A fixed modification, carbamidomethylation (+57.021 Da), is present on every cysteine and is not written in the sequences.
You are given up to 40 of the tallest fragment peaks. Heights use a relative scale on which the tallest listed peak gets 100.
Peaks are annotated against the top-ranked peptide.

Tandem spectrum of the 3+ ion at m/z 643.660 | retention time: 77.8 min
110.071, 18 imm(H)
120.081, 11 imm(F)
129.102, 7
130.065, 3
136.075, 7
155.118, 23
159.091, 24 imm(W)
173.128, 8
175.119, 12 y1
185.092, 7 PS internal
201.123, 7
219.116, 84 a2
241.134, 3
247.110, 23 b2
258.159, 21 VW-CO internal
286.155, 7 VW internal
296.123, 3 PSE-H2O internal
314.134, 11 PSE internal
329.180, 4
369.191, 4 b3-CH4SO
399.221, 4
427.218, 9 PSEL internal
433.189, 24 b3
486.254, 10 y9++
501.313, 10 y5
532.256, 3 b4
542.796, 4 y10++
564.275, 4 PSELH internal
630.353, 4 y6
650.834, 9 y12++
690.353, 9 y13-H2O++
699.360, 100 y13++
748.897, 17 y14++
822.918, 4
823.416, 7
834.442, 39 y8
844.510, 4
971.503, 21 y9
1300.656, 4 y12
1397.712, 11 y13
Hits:
1) M[Oxidation]VWVPSELHGFEAAALR (prob. 99%)
Monoisotopic mass: 1927.9615 Da | Matched intensity: 86% | Protein match: Myosin-14 (Myh14, Q6URW6) | Position in protein: 51-67 | Observed mass: 1927.958 Da

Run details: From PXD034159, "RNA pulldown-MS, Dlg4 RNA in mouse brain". In terms of species, the sample is from Mus musculus. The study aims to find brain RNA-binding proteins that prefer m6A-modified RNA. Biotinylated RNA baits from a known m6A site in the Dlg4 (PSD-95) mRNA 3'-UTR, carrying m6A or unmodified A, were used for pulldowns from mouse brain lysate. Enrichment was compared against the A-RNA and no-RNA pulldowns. Sample conditions: material: brain lysate; extract: RNA pulldown eluate (biotin elution). Cleaved with trypsin. The experiment used Q Exactive HF as its mass spectrometer.